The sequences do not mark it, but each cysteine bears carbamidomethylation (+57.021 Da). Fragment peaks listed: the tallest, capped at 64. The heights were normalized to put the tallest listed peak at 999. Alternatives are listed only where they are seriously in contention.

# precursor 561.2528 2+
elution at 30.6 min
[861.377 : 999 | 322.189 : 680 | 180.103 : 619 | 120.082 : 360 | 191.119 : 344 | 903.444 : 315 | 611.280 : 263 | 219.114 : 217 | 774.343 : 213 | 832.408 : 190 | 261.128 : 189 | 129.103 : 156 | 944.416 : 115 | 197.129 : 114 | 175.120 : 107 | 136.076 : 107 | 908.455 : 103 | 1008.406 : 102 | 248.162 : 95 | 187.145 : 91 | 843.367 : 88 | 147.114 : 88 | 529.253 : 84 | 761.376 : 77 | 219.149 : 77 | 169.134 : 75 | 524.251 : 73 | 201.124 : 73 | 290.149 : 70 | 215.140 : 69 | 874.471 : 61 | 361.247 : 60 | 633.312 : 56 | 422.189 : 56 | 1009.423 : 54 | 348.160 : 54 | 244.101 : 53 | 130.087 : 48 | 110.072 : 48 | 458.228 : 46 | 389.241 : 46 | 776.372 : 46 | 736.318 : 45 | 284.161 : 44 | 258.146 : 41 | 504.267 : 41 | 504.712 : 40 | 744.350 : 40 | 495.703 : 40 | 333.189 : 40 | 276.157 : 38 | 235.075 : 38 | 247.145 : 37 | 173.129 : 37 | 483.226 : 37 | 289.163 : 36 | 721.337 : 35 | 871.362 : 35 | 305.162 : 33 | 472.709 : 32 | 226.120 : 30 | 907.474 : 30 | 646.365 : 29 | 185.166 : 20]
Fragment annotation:
175.12  y1
322.19  y2
524.25  y4
611.28  y5
774.34  y6
861.38  y7
1008.41  y8
504.71  y8++
261.13  b2
348.16  b3
305.16  y2-NH3
843.37  y7-H2O
422.19  y7-H2O++
944.42  y8-CH4SO
472.71  y8-CH4SO++
495.70  y8-H2O++
197.13  b2-CH4SO
284.16  b3-CH4SO
736.32  b7-CH4SO
529.25  precursor-CH4SO++
235.08  int M[Oxidation]S
120.08  F immonium
136.08  Y immonium
Best hit: IM[Oxidation]SYSSDFR [almost certain]
Precursor mass error: +4.6 ppm | Explained intensity: 51% | Source protein: E3 ubiquitin-protein ligase UBR1 (UBR1, Q8IWV7) | Protein positions: 324-332 | Organism: Homo sapiens | Neutral mass: 1120.491 Da | Stretches of unproven order: S6-D7

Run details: The origin of the sample is Homo sapiens. Enzyme: trypsin. The peptide ions were fragmented by HCD.